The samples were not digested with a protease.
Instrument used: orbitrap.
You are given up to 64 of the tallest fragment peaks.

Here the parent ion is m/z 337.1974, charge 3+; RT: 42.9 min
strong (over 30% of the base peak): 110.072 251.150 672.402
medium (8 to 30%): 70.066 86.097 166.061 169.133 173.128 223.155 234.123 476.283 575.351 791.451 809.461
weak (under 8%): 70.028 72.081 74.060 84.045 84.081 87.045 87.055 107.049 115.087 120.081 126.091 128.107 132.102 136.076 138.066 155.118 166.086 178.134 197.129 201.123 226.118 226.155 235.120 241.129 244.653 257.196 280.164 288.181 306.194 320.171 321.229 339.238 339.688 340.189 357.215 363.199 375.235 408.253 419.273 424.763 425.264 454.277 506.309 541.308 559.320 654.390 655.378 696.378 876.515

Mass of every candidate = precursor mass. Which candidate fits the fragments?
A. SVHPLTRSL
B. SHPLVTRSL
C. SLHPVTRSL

Choice C, SLHPVTRSL. Tally of matched b and y ions: 4 for A, 6 for B and 9 for C.

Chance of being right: 0.99
Annotation:
mz,ion
70.066,immonium P
72.081,immonium V
74.060,immonium T
86.097,immonium L/I
110.072,immonium H
132.102,y1
169.133,int. PV-CO
173.128,a2
197.129,int. PV
201.123,b2
223.155,int. LH-CO
235.120,int. HP
251.150,int. LH
288.181,y5²⁺
320.171,b3-H2O
375.235,y3
454.277,int. PVTR
476.283,y4
541.308,int. PVTRS
575.351,y5
654.390,y6-H2O
655.378,y6-NH3
672.402,y6
791.451,b7
809.461,y7